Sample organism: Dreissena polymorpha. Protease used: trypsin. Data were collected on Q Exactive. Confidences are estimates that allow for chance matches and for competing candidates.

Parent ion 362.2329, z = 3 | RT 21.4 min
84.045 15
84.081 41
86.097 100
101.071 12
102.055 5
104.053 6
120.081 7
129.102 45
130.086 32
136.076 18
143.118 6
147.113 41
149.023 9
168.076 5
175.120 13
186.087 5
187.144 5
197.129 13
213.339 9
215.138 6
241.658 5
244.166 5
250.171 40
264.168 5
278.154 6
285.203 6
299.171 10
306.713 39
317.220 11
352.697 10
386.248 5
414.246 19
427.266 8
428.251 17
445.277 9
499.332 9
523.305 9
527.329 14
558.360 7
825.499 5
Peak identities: 84.045 = immonium E-H2O | 84.081 = immonium K-NH3 | 86.097 = immonium L/I | 101.071 = immonium Q | 102.055 = immonium E | 129.102 = y1-H2O+ | 130.086 = y1-NH3+ | 147.113 = y1+ | 186.087 = internal QG | 264.168 = b4++ | 285.203 = b2+ | 299.171 = internal IQG | 317.220 = y3+ | 386.248 = a3+ | 414.246 = b3+ | 427.266 = y4-H2O+ | 428.251 = y4-NH3+ | 445.277 = y4+ | 499.332 = a4+ | 527.329 = b4+ | 558.360 = y5+ | 825.499 = b7+
Top candidate: RKEIIQGLK
Confidence: very strong
Other possibilities: none found
PTMs: none | Molecular formula: C48H89N15O13 | Calculated monoisotopic mass: 1083.6764 Da | Error: +0.4 ppm | Explained intensity: 66% | Cleavages seen: 7 of 8 | From protein: glutamine--fructose-6-phosphate transaminase (isomerizing) (DPMN_029945, A0A9D4RHL1) | Location: 486-494 | Taxon: Dreissena polymorpha | Neutral mass: 1083.677 Da | Stretches of unproven order: R1-K2